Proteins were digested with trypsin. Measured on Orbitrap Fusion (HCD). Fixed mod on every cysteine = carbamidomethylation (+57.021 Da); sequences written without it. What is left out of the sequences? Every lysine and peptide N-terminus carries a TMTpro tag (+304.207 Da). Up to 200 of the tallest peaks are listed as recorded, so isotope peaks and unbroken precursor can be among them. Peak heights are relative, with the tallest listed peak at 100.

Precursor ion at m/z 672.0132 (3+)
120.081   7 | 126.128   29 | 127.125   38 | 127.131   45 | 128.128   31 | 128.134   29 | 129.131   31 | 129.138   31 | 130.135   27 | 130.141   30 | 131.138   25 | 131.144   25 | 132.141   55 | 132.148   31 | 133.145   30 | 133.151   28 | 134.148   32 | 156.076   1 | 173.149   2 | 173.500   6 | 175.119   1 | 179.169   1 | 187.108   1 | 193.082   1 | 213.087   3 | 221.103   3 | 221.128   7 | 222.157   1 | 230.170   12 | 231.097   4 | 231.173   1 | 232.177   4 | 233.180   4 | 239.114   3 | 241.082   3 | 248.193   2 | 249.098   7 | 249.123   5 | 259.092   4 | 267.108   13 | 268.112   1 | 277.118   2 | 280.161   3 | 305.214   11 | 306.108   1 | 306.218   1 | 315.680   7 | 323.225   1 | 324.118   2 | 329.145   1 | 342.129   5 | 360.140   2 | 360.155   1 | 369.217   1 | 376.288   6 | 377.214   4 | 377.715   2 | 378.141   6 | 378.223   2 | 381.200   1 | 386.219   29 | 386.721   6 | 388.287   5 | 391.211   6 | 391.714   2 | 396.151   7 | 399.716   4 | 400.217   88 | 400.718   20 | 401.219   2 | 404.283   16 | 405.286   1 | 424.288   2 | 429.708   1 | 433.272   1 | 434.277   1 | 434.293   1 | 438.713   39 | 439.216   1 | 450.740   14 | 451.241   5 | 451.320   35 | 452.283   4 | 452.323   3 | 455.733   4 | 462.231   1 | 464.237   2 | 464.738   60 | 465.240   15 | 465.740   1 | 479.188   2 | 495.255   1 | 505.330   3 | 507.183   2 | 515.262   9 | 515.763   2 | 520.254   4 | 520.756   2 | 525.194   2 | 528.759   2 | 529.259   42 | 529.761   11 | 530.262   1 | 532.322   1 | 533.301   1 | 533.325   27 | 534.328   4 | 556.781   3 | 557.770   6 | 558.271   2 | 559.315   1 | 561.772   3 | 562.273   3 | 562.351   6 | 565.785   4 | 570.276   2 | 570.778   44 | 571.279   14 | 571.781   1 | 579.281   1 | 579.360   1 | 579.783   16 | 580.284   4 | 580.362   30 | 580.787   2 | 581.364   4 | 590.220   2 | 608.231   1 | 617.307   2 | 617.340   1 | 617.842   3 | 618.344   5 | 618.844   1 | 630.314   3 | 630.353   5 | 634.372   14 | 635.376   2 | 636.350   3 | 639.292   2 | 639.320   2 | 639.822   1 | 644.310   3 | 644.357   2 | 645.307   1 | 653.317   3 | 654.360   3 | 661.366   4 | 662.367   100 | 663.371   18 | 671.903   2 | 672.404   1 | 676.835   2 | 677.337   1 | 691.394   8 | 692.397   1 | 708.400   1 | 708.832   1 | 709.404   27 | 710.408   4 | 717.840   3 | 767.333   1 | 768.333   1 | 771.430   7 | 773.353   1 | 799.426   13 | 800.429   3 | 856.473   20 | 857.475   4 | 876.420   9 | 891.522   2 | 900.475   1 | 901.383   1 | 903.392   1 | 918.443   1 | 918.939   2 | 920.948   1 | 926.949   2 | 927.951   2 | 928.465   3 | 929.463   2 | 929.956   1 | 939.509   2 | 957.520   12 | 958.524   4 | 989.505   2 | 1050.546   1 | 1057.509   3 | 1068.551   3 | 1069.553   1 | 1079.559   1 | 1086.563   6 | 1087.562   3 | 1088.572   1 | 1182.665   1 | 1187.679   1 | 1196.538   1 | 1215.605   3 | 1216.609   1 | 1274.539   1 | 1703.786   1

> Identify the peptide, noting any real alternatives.
1) VEEHEETFEEK (high)

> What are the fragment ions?
Imm-F (120.081), tag reporter (126.128), tag reporter (127.125), tag reporter (127.131), tag reporter (128.128), tag reporter (128.134), tag reporter (129.131), tag reporter (129.138), tag reporter (130.135), tag reporter (130.141), tag reporter (131.138), tag reporter (131.144), tag reporter (132.141), tag reporter (132.148), tag reporter (133.145), tag reporter (133.151), tag reporter (134.148), ET-H2O internal (213.087), TF-CO internal (221.128), ET internal (231.097), EH-CO internal (239.114), EE-H2O internal (241.082), EH-H2O internal (249.098), TF internal (249.123), EE internal (259.092), EH internal (267.108), EH internal M+1 (268.112), FE internal (277.118), cleaved tag (305.214), cleaved tag M+1 (306.218), EET-H2O internal (342.129), EET internal (360.140), a1+ (376.288), EEH-H2O internal (378.141), b4-H2O++ (391.211), b4-H2O++ M+1 (391.714), EEH internal (396.151), b4++ (400.217), b4++ M+1 (400.718), b4++ M+2 (401.219), b1+ (404.283), b1+ M+1 (405.286), y1-NH3+ (434.293), y1+ (451.320), y1+ M+1 (452.323), b5-H2O++ (455.733), b5++ (464.738), b5++ M+1 (465.240), b5++ M+2 (465.740), a2+ (505.330), b6-H2O++ (520.254), b6-H2O++ M+1 (520.756), EEHE internal (525.194), b6++ (529.259), b6++ M+1 (529.761), b6++ M+2 (530.262), b2+ (533.325), b2+ M+1 (534.328), y2-H2O+ (562.351), b7-H2O++ (570.778), b7-H2O++ M+1 (571.279), b7-H2O++ M+2 (571.781), b7++ (579.783), b7++ M+1 (580.284), y2+ (580.362), b7++ M+2 (580.787), y2+ M+1 (581.364), a3+ (634.372), a3+ M+1 (635.376), b8-H2O++ (644.310), b3-H2O+ (644.357), b8++ (653.317), b3+ (662.367), b3+ M+1 (663.371), y8++ (676.835), y8++ M+1 (677.337), y3-H2O+ (691.394), y3-H2O+ M+1 (692.397), b9-H2O++ (708.832), y3+ (709.404), y3+ M+1 (710.408), b9++ (717.840), a4+ (771.430), b10-H2O++ (773.353), b4+ (799.426), b4+ M+1 (800.429), y4+ (856.473), y4+ M+1 (857.475), a5+ (900.475), b5+ (928.465), b5+ M+1 (929.463), y5-H2O+ (939.509), y5+ (957.520), y5+ M+1 (958.524), b6+ (1057.509), y6-H2O+ (1068.551), y6-H2O+ M+1 (1069.553), y6+ (1086.563), y6+ M+1 (1087.562), y6+ M+2 (1088.572), y7+ (1215.605), y7+ M+1 (1216.609)

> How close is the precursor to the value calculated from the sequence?
That is an error of -0.5 ppm, since the calculated m/z is 672.0135.

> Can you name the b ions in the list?
b1, b2, b3, b4, b5, b6, b7, b8 and b9.